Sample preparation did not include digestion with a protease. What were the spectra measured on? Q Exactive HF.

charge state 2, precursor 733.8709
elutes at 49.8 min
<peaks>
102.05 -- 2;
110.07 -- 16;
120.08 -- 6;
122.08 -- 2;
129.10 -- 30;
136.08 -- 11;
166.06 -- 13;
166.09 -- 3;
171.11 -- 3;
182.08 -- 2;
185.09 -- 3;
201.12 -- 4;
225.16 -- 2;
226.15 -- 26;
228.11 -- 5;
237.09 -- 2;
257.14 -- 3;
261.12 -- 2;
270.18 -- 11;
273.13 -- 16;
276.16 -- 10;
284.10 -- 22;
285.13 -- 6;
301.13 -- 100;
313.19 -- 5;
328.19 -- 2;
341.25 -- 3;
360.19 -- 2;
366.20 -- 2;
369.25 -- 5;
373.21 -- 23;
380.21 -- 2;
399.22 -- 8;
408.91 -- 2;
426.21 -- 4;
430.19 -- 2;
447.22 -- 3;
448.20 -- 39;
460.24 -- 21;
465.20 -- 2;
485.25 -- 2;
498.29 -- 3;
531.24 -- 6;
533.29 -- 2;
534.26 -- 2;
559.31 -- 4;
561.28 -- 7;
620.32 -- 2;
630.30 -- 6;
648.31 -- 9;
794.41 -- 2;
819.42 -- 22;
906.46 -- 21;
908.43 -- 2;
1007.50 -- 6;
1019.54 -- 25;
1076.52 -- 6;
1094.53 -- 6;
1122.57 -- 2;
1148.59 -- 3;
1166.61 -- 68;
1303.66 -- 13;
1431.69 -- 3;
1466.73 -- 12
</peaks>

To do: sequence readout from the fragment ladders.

Precursor m/z 733.8709 at 2+ works out to 1465.727 Da neutral mass.

y series | from C-terminus | start H2O + H+ (19.018):
y2 276.16: +257.14 = a gap, perhaps E + K, or R + T
y3 373.21: +97.05 = P
y4 460.24: +87.03 = S
y5 559.31: +99.07 = V
y7 819.42: +260.11 = a gap, perhaps L/I + M(+15.99), or P + Y
y8 906.46: +87.04 = S
y9 1019.54: +113.08 = L/I
y10 1166.61: +147.07 = F
y11 1303.66: +137.05 = H
The whole peptide (MH+) lies 163.07 above the last y ion, matching Y

From the N-terminus, the b series, with one proton (1.007) as its origin:
b2 301.13: +300.12 = a gap, perhaps H + Y, or N + W
b3 448.20: +147.07 = F
b4 561.28: +113.08 = L/I
b5 648.31: +87.03 = S
b7 908.43: +260.12 = a gap, perhaps L/I + M(+15.99), or P + Y
b8 1007.50: +99.07 = V
b9 1094.53: +87.03 = S
The last b ion falls 354.19 short of MH+ minus water, which corresponds to an unread stretch

Combined: YHFLS[260.12]VSP[257.14]. These steps give only the mass of each gap. Mass does not tell L from I, so L stands for either.

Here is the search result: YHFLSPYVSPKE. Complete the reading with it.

- PY: calculated 260.116, observed 260.12
- KE: calculated 257.138, observed 257.14
The whole peptide comes to 1465.724 Da, against 1465.727 measured.

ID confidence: confident, 99%
Assignments: 102.05 is Imm-E | 110.07 is Imm-H | 120.08 is Imm-F | 136.08 is Imm-Y | 185.09 is int SP | 201.12 is int LS | 226.15 is int PK | 257.14 is int HF-CO | 261.12 is int PY | 273.13 is a2+ | 276.16 is y2+ | 285.13 is int HF | 301.13 is b2+ | 313.19 is int SPK | 360.19 is int PYV | 373.21 is y3+ | 430.19 is b3-H2O+ | 447.22 is int SPYV | 448.20 is b3+ | 460.24 is y4+ | 485.25 is int HFLS | 533.29 is a4+ | 559.31 is y5+ | 561.28 is b4+ | 620.32 is a5+ | 630.30 is b5-H2O+ | 648.31 is b5+ | 819.42 is y7+ | 906.46 is y8+ | 908.43 is b7+ | 1007.50 is b8+ | 1019.54 is y9+ | 1076.52 is b9-H2O+ | 1094.53 is b9+ | 1148.59 is y10-H2O+ | 1166.61 is y10+ | 1303.66 is y11+ | 1466.73 is parent+